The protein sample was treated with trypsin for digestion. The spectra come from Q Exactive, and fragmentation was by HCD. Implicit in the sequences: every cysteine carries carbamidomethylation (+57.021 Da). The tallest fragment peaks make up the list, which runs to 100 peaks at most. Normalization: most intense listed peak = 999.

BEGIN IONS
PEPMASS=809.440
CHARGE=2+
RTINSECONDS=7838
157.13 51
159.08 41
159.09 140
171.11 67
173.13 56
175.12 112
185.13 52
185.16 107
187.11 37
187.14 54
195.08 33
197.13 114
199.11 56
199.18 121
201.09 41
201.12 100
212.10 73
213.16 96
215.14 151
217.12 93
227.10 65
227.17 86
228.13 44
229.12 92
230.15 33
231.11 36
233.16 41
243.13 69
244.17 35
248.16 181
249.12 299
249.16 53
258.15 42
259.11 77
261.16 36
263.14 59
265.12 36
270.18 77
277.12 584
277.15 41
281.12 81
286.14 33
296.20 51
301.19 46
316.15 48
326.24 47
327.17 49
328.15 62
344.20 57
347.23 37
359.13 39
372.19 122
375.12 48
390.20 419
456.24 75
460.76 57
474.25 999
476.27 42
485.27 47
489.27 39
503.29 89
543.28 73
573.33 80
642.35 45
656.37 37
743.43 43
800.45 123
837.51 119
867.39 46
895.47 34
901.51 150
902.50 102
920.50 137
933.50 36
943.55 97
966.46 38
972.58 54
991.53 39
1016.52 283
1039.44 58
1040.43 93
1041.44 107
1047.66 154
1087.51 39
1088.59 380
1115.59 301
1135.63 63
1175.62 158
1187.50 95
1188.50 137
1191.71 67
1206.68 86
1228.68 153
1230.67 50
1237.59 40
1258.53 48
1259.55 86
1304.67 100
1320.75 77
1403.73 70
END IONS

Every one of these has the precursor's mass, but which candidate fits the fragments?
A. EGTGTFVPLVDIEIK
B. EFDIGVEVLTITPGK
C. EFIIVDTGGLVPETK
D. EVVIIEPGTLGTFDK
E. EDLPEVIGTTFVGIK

Answer: C (EFIIVDTGGLVPETK). Count of matched b and y ions: 0 for A, 2 for B, 12 for C, 1 for D and 0 for E.

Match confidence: very strong, 99%
Peak assignments: int. TG = 159.08, int. GL = 171.11, int. IV-CO = 185.16, int. VP = 197.13, int. PE-CO = 199.11, int. II-CO = 199.18, int. IV = 213.16, int. PE = 227.10, int. II = 227.17, int. GGL = 228.13, y2-H2O = 230.15, int. FI-CO = 233.16, y2 = 248.16, a2 = 249.12, b2-H2O = 259.11, int. FI = 261.16, int. GLV = 270.18, b2 = 277.12, int. VDT = 316.15, int. IIV = 326.24, int. PET = 328.15, b3-H2O = 372.19, b3 = 390.20, y4-H2O = 456.24, y4 = 474.25, b4-H2O = 485.27, b4 = 503.29, y5 = 573.33, y7 = 743.43, y8 = 800.45, y9 = 901.51, y10 = 1016.52, y11 = 1115.59, y12 = 1228.68